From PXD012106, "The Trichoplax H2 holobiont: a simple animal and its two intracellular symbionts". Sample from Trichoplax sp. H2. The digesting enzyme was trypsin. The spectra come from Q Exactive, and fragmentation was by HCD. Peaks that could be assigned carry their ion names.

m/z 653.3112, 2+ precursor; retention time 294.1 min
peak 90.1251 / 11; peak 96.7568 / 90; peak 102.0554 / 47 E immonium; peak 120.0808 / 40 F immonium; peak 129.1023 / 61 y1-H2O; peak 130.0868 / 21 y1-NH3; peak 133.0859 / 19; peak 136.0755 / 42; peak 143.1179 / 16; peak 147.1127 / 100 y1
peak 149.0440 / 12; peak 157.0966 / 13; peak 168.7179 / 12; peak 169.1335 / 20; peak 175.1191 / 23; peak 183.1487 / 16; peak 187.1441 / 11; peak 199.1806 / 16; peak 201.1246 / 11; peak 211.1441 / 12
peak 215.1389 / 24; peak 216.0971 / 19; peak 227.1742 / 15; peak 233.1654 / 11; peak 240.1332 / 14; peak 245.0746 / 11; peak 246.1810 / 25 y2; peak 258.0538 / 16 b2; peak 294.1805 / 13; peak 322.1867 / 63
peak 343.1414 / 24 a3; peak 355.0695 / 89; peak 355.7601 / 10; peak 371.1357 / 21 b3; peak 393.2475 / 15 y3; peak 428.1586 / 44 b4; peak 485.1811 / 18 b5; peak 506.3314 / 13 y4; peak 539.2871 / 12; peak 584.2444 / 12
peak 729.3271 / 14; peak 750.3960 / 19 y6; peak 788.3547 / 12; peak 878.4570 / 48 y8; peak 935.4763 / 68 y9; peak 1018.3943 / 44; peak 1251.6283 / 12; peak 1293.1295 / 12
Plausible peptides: {"C(cam)N(-nh3)LGGAEDLFVK": 0.75}
Precursor neutral mass: 1304.608 Da